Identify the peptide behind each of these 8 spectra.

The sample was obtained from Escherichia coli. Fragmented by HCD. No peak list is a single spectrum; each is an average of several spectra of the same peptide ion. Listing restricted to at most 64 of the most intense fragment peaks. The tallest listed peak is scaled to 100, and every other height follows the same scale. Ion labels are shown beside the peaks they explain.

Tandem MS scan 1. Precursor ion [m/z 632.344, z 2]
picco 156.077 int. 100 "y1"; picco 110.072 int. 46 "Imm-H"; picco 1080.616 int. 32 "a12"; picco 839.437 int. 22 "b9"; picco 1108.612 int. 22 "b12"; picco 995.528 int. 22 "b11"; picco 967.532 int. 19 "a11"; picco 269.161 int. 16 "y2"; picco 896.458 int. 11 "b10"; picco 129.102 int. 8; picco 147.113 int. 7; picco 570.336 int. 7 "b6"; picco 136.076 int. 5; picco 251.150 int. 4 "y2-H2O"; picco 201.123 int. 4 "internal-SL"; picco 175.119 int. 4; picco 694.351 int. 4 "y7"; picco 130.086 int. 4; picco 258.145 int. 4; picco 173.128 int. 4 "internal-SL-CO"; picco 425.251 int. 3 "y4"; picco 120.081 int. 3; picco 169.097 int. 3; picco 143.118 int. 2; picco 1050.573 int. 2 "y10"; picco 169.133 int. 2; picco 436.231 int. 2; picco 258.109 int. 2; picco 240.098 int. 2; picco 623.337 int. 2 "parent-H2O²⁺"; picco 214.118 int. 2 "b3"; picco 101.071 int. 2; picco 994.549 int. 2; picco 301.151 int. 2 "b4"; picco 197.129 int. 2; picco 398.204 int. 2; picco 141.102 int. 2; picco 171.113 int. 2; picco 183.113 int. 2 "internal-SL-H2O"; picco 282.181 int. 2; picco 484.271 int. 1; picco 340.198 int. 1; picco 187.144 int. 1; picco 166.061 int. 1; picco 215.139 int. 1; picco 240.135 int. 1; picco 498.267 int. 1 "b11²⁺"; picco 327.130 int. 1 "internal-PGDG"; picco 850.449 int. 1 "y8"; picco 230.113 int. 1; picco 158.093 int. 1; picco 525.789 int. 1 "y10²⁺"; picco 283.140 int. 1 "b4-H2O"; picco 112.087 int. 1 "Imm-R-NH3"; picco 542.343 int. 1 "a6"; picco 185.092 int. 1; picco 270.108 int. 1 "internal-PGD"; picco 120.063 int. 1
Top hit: GGVSLRPGDGVIH (near certain, 99%)
Mods: none
Explained intensity: 82%

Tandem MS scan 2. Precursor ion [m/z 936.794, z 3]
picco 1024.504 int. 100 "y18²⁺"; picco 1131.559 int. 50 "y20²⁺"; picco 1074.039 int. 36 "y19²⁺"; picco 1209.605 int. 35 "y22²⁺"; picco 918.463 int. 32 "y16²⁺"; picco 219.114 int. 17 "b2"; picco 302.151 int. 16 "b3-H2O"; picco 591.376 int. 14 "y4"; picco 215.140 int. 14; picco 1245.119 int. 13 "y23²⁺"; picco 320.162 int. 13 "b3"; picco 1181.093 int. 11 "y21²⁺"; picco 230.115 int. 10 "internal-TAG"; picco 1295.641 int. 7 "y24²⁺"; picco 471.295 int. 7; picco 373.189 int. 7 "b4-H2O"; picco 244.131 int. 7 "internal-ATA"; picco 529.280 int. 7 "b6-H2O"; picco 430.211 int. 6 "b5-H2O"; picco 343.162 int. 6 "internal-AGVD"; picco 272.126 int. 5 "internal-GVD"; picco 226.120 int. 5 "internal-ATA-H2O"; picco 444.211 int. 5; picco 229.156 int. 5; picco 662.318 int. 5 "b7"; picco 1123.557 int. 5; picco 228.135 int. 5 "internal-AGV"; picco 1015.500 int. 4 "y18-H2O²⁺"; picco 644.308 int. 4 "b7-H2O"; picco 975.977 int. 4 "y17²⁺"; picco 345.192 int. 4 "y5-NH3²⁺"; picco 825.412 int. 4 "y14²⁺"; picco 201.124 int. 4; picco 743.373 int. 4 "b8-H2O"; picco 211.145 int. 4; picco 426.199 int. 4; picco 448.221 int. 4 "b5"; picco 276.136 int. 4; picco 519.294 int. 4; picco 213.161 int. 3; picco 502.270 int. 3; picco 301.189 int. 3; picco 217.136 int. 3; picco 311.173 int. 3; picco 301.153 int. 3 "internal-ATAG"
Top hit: FATAGVDVPDSVFYTSAMATADFLRR (very likely, 90%)
Mods: none
Explained intensity: 86%

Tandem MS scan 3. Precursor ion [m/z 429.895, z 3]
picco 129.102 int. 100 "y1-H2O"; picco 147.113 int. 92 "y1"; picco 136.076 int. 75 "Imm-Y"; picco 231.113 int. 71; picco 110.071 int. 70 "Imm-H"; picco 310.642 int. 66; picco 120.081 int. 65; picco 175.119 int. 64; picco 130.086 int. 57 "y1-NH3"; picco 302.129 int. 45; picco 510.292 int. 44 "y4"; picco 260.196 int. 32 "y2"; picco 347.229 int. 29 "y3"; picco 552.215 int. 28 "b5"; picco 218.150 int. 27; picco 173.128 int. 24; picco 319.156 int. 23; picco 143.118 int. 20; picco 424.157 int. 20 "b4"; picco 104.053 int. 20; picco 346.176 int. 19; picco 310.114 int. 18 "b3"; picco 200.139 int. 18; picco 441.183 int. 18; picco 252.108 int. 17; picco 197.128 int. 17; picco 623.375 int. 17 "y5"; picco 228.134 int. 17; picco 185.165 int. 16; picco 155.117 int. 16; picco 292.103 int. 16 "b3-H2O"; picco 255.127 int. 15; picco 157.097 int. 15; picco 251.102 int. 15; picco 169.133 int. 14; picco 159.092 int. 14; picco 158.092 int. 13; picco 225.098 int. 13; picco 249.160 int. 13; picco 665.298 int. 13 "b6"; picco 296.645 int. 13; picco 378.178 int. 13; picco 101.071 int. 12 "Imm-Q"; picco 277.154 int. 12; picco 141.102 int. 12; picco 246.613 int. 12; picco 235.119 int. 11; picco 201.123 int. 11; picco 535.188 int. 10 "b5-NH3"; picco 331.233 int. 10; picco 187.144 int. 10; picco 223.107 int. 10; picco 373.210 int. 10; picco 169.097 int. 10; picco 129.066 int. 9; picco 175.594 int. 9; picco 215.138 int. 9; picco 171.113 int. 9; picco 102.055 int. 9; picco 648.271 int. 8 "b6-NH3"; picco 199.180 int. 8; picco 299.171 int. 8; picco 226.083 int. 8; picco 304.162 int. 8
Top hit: GDHNQLIYSIK (near certain, 99%)
Mods: none
Explained intensity: 42%

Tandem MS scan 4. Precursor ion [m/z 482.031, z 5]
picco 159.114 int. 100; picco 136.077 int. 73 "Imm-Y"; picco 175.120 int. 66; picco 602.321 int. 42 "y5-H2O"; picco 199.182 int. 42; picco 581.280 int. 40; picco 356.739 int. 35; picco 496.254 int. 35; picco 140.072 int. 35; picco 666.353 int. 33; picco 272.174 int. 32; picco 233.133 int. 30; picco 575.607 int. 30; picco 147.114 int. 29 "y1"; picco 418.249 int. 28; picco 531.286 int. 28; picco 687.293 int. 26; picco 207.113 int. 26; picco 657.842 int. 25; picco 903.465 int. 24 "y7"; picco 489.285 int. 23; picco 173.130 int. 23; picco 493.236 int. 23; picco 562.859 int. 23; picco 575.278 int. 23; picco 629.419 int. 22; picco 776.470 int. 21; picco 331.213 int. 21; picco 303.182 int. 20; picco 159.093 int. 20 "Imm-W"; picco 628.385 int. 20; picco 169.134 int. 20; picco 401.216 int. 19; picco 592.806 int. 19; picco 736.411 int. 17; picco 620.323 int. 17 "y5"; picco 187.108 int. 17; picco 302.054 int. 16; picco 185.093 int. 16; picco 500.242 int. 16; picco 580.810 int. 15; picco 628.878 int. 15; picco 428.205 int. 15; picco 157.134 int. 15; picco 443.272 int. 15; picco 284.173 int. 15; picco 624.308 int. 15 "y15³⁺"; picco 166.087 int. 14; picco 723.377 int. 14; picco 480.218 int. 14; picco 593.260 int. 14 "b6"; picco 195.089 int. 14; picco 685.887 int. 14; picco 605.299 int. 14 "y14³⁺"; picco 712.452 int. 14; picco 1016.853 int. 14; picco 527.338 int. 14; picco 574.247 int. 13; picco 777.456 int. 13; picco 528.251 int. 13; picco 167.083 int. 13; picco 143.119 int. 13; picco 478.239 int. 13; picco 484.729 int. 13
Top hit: ETAAYGHFGREHFPWEKTDK (very likely, 90%)
Mods: none
Explained intensity: 16%

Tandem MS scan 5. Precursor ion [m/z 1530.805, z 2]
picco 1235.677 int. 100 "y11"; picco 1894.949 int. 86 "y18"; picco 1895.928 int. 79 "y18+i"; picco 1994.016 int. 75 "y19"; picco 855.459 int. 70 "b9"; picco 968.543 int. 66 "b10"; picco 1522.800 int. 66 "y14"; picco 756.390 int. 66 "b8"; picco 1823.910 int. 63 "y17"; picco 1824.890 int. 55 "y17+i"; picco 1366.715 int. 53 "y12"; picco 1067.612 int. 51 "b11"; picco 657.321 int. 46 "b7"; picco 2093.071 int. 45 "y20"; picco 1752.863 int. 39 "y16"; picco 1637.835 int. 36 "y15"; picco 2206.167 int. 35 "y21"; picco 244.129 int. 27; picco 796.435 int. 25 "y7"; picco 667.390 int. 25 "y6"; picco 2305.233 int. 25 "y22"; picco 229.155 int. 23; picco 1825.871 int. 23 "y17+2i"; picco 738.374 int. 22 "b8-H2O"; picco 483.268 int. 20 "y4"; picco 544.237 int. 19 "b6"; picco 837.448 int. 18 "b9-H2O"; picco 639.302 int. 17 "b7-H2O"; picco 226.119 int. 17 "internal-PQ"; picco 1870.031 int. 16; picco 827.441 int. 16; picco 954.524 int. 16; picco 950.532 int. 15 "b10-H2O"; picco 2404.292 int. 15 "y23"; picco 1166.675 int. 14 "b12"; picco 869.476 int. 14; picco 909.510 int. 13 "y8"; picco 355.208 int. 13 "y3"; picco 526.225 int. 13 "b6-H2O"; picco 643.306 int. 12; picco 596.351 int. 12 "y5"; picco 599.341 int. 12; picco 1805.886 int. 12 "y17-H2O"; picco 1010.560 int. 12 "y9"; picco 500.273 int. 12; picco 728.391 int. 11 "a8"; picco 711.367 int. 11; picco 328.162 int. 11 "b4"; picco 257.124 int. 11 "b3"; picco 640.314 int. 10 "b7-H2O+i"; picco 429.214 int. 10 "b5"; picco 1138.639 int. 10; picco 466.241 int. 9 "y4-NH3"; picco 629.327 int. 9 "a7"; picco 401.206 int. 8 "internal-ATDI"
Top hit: GAQATDIVVLVVAADDGVMPQTIEAIQHAK (near certain, 99%)
Mods: none
Explained intensity: 90%

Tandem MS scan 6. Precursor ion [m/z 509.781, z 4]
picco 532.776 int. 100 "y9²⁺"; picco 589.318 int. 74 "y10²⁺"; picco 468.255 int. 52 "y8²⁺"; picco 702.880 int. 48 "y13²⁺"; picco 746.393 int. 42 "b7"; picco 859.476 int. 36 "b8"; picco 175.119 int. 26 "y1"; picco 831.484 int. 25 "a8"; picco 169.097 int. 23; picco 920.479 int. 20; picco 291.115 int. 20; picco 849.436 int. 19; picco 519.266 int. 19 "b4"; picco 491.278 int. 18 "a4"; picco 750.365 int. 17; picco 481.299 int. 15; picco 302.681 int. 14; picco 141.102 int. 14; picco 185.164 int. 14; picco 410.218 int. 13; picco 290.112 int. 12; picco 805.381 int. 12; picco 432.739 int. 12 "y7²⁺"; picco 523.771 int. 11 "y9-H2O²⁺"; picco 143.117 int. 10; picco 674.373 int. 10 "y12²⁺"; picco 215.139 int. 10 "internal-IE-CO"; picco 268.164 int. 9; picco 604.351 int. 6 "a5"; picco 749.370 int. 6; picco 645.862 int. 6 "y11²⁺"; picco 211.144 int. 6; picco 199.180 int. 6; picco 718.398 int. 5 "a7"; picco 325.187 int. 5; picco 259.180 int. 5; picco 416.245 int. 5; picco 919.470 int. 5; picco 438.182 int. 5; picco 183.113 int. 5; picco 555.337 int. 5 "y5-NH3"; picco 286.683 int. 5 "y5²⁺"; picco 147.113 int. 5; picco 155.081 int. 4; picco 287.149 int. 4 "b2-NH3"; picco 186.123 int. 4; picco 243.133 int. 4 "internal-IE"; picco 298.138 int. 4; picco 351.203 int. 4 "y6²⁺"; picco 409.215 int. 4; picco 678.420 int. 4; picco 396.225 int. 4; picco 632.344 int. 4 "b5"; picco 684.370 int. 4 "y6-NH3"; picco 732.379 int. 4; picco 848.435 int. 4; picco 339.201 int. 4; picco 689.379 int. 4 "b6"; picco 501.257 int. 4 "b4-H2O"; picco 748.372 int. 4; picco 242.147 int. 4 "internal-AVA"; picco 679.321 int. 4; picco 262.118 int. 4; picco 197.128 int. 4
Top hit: FRQSLGGLIEAYEAVARR (near certain, 99%)
Mods: none
Explained intensity: 63%

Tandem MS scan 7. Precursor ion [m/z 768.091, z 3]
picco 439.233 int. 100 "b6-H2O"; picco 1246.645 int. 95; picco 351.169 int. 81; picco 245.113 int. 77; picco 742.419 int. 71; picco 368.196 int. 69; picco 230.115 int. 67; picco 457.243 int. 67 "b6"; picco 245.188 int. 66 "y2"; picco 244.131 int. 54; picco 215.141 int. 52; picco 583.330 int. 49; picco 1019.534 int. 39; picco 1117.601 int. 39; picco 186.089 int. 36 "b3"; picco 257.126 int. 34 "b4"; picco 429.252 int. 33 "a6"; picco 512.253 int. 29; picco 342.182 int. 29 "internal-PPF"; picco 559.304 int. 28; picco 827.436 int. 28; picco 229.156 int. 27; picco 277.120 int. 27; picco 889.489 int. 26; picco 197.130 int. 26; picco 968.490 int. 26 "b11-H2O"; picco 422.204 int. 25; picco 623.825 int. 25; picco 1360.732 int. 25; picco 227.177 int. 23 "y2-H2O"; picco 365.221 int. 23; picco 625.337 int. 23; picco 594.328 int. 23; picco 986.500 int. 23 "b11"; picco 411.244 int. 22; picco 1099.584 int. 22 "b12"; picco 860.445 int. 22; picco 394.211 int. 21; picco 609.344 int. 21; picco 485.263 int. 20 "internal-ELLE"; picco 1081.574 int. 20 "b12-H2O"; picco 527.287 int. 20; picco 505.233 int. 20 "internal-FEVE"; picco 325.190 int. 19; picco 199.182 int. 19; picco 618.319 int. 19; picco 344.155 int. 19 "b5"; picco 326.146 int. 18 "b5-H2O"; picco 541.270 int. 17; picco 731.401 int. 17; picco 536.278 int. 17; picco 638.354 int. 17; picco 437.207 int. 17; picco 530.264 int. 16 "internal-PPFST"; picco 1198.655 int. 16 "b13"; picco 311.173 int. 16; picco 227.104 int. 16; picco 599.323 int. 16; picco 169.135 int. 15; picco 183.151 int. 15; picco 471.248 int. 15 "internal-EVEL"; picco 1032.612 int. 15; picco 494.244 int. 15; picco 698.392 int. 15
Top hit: GAGASIPPFSTLVFEVELLEIL (very likely, 90%)
Mods: none
Explained intensity: 30%

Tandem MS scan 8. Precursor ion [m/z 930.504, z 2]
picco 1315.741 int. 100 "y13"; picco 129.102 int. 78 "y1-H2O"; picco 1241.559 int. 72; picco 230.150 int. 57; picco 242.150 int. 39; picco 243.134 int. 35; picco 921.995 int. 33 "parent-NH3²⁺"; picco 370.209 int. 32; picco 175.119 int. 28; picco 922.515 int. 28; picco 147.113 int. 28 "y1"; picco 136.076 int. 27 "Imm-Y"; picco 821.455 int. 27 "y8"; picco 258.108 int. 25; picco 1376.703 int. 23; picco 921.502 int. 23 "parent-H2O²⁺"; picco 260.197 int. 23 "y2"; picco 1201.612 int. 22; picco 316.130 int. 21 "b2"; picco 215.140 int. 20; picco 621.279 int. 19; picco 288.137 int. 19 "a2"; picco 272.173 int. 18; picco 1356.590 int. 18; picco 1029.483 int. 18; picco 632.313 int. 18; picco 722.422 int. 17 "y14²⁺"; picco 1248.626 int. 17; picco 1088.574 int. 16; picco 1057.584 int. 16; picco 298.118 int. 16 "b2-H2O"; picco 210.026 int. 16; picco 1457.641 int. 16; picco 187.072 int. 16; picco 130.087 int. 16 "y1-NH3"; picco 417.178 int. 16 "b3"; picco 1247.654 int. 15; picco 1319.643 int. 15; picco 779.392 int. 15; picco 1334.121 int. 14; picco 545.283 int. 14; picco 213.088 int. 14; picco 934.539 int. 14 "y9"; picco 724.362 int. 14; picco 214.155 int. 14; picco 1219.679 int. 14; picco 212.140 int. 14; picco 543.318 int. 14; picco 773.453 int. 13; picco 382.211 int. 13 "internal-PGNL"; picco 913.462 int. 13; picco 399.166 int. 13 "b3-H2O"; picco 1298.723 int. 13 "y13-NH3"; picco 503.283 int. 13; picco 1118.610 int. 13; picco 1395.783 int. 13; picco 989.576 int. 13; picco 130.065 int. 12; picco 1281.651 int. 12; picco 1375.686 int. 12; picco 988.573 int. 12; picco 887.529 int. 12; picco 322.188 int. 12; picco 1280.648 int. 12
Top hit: EWTKPGNLIGNGAYVLK (very likely, 90%)
Mods: none
Explained intensity: 36%